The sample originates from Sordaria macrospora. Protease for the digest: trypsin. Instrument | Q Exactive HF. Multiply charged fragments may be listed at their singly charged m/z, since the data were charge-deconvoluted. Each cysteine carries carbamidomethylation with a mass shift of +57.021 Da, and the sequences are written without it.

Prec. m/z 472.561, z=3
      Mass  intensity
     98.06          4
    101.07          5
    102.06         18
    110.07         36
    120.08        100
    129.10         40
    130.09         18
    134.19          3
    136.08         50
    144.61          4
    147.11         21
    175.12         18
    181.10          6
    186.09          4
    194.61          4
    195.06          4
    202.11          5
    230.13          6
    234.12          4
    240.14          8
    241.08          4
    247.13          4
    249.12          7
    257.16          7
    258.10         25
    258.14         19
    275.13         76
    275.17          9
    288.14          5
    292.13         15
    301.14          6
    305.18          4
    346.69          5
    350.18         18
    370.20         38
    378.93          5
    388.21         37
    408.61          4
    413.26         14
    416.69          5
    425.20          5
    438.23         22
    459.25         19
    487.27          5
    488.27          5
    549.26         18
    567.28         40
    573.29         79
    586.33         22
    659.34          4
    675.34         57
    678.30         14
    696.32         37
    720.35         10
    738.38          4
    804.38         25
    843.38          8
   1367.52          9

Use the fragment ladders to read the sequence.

In neutral form, the 3+ precursor at m/z 472.561 has a mass of 1414.661 Da.

y series, C-terminal end first, starting from the mass of water plus a proton (19.018):
y1 147.11: +128.09 = K
y2 275.17: +128.06 = Q
y3 438.23: +163.06 = Y
y4 567.28: +129.05 = E
y5 696.32: +129.04 = E
y6 843.38: +147.06 = F
From the end of the y ladder to the whole peptide (MH+): 572.29 = residues left unassigned

b series, N-terminal end first, starting from the mass of a proton (1.007):
b2 275.13: +274.12 = possibly H + H
b3 388.21: +113.08 = L/I
b4 459.25: +71.04 = A
b5 573.29: +114.04 = N
b6 720.35: +147.06 = F

From these steps alone: <gap 274.12>LANFEEYQK. L = Leu or Ile.

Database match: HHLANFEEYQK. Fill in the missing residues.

The gap of 274.12 is HH, calculated 274.118.
Whole peptide: calculated 1414.663 Da, measured 1414.661.

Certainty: confident, 99%
Peak labels: {"147.11": "y1", "275.17": "y2", "438.23": "y3", "567.28": "y4", "696.32": "y5", "843.38": "y6", "275.13": "b2", "388.21": "b3", "194.61": "b3++", "459.25": "b4", "230.13": "b4++", "573.29": "b5", "720.35": "b6", "425.20": "b7++", "129.10": "y1-H2O", "130.09": "y1-NH3", "257.16": "y2-H2O", "258.14": "y2-NH3", "549.26": "y4-H2O", "678.30": "y5-H2O", "370.20": "b3-H2O", "416.69": "b7-NH3++", "247.13": "a2", "186.09": "internal AN", "292.13": "internal YQ", "101.07": "imm. Q", "102.06": "imm. E", "110.07": "imm. H", "120.08": "imm. F", "136.08": "imm. Y"}